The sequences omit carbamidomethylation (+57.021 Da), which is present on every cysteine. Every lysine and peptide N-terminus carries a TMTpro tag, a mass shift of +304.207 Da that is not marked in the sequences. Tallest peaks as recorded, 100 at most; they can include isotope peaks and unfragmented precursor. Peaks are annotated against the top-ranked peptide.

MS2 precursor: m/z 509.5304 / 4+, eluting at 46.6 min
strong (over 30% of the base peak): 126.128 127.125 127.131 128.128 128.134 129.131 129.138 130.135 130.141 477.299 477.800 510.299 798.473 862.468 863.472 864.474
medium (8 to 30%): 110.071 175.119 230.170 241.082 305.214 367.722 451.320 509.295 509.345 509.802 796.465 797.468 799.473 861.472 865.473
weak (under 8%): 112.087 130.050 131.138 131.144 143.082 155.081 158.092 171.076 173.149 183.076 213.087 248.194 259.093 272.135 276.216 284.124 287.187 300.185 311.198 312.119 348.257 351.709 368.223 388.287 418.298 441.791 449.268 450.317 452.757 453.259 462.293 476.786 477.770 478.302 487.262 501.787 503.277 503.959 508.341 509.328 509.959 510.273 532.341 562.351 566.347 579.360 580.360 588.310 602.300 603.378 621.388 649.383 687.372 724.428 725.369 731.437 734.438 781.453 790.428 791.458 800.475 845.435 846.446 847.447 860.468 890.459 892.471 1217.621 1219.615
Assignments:
- 110.071: imm. H
- 112.087: imm. R-NH3
- 126.128: reporter ion
- 127.125: reporter ion
- 127.131: reporter ion
- 128.128: reporter ion
- 128.134: reporter ion
- 129.131: reporter ion
- 129.138: reporter ion
- 130.135: reporter ion
- 130.141: reporter ion
- 131.138: reporter ion
- 131.144: reporter ion
- 158.092: y1-NH3
- 175.119: y1
- 305.214: whole tag
- 462.293: b3++
- 487.262: y5
- 588.310: y6
- 725.369: y7
Top candidate: KGEQCVHTASGPR
How sure: 90%
Modified residues: only the fixed ones
Elemental formula: C73[13C]14H145N23[15N]4O26S
Theoretical neutral mass: 2034.0926 Da

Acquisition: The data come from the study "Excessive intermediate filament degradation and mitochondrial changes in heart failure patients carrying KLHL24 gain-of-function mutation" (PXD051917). Taxonomy: Homo sapiens. Cleavage enzyme: trypsin. The instrument was Orbitrap Exploris 480, and the fragmentation method was HCD.